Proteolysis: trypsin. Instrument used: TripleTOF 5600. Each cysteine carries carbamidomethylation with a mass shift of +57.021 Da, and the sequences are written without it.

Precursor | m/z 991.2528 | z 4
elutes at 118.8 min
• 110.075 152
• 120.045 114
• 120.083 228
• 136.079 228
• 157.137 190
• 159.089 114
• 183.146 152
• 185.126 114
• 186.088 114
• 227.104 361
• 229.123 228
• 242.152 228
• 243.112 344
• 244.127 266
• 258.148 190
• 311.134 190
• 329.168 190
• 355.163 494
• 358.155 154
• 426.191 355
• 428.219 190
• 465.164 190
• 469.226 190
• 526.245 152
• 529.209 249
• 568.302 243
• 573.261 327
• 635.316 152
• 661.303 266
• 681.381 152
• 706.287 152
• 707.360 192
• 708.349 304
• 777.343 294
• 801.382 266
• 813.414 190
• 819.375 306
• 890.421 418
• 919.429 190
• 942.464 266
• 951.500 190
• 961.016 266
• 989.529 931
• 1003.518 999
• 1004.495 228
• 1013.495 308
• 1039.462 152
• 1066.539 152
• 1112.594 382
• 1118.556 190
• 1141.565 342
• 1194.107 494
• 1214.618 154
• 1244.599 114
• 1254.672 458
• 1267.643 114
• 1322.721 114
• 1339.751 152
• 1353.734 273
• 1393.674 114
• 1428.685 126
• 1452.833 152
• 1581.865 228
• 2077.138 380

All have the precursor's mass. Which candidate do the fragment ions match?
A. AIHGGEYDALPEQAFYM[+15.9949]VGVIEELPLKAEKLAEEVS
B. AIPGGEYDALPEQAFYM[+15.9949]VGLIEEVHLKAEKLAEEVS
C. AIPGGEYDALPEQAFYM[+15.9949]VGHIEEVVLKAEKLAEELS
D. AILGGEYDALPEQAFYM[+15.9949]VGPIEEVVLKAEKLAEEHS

Option D. Matched fragment ions of the b and y series: 1 for A, 4 for B, 2 for C and 20 for D.

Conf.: 99%
Peak identities:
120.083	immonium F
157.137	a2
185.126	b2
227.104	internal-PE
243.112	y2
355.163	internal-PEQ
465.164	internal-GEYD
469.226	internal-PIEE
529.209	internal-AFYM[+15.9949]
568.302	internal-PIEEV
801.382	b8-H2O
813.414	y7
819.375	b8
890.421	b9
942.464	y8
961.016	y17^2
989.529	y18^2
1003.518	b10
1013.495	y9
1112.594	y20^2
1141.565	y10
1194.107	y21^2
1254.672	y11
1267.643	y22^2
1353.734	y12
1428.685	b14
1452.833	y13
1581.865	y14
2077.138	y19